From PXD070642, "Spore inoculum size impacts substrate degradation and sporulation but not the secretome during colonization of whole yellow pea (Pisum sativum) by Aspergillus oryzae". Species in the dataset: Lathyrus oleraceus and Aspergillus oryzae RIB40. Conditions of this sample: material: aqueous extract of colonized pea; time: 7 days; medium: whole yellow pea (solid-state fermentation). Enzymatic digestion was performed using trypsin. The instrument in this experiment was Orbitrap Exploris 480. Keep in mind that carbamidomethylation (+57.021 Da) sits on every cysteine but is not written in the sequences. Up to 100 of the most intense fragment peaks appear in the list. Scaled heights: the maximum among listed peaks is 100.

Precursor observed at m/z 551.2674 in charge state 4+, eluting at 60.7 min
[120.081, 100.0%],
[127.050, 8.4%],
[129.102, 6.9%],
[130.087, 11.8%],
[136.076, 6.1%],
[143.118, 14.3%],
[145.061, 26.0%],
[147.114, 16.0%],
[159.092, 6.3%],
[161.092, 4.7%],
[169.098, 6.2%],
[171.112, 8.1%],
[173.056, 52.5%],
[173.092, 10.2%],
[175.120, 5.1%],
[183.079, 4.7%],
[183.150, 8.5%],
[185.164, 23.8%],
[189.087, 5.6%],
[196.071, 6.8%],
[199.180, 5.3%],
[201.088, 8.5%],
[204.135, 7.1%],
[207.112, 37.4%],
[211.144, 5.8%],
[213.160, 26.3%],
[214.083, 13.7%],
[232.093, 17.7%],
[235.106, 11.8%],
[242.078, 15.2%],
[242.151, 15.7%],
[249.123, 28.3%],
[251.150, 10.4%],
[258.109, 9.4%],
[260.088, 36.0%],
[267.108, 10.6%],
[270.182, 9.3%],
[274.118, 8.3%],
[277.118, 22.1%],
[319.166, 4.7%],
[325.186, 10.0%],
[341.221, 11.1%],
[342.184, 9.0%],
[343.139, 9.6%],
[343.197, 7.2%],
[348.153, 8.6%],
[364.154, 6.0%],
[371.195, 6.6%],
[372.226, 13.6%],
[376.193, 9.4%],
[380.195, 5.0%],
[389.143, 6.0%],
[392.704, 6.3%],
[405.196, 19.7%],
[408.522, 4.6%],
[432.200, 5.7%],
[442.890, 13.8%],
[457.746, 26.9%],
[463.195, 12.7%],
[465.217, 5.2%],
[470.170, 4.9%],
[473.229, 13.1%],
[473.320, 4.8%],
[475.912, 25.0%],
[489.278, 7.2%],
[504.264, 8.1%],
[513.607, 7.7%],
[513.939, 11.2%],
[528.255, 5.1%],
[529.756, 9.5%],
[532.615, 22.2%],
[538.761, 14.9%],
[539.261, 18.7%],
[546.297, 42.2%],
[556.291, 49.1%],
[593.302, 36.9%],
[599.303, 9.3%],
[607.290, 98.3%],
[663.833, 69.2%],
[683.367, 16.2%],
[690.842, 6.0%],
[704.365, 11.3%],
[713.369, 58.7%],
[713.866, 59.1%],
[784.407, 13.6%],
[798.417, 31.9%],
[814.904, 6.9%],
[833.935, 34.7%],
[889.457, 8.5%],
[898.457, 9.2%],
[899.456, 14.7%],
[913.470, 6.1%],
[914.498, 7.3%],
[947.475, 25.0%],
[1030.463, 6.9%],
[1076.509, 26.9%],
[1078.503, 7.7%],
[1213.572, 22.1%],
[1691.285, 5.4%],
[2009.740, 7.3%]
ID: DGSFEAGIVIHEYTHGLSNR - confident, 99%
PTMs: none; Formula: C96H144N28O32; Intensity explained: 78%; Organism: Aspergillus oryzae
Annotation: 120.081 imm(F), 136.076 imm(Y), 143.118 internal-GI-CO, 145.061 a2, 171.112 internal-GI, 173.056 b2, 173.092 internal-EA-CO, 175.120 y1, 185.164 internal-IV-CO, 201.088 internal-EA, 207.112 internal-SF-CO, 213.160 internal-IV, 232.093 a3, 235.106 internal-SF, 242.078 b3-H2O, 242.151 internal-AGI, 249.123 internal-FE-CO, 251.150 internal-IH, 258.109 internal-EAG, 260.088 b3, 267.108 internal-HE, 270.182 internal-GIV, 277.118 internal-FE, 341.221 internal-AGIV, 342.184 y6(2+), 348.153 internal-FEA, 371.195 internal-EAGI, 376.193 y3, 380.195 internal-IHE, 389.143 b4-H2O, 392.704 y7(2+), 405.196 y10(3+), 442.890 y11(3+), 475.912 y12(3+), 489.278 y4, 513.607 y13(3+), 513.939 y13(3+) iso1, 529.756 y9-H2O(2+), 532.615 y14(3+), 538.761 y9(2+), 539.261 y9(2+) iso1, 546.297 y5, 556.291 y15(3+), 599.303 y16(3+), 607.290 y10(2+), 663.833 y11(2+), 683.367 y6, 704.365 y12-H2O(2+), 713.369 y12(2+), 713.866 y12(2+) iso1, 784.407 y7, 798.417 y14(2+), 833.935 y15(2+), 889.457 y16-H2O(2+), 898.457 y16(2+), 947.475 y8, 1076.509 y9, 1213.572 y10